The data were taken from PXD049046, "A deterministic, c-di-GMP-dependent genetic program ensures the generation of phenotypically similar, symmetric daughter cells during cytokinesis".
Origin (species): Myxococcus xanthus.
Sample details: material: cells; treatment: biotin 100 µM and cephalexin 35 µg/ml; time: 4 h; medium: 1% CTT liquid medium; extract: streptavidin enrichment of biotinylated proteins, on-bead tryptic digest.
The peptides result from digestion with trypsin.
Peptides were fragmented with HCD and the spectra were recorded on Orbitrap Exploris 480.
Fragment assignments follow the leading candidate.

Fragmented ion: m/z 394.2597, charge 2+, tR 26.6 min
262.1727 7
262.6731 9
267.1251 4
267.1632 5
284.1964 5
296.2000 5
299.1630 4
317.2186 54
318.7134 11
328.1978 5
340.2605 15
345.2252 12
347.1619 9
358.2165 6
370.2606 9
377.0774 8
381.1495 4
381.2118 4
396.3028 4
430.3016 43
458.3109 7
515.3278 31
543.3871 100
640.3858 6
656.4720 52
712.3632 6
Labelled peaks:
- int. LLG, 284.1964
- y3, 317.2186
- int. LIL, 340.2605
- b3, 358.2165
- y4, 430.3016
- y5, 543.3871
- y6, 656.4720
ID: MLILLGK [firm, 98%]
Modifications: none; Calculated mass: 786.5037 Da; Cleavages seen: 4 of 6; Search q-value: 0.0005; Neutral mass: 786.505 Da; Order taken from the database: L5-K7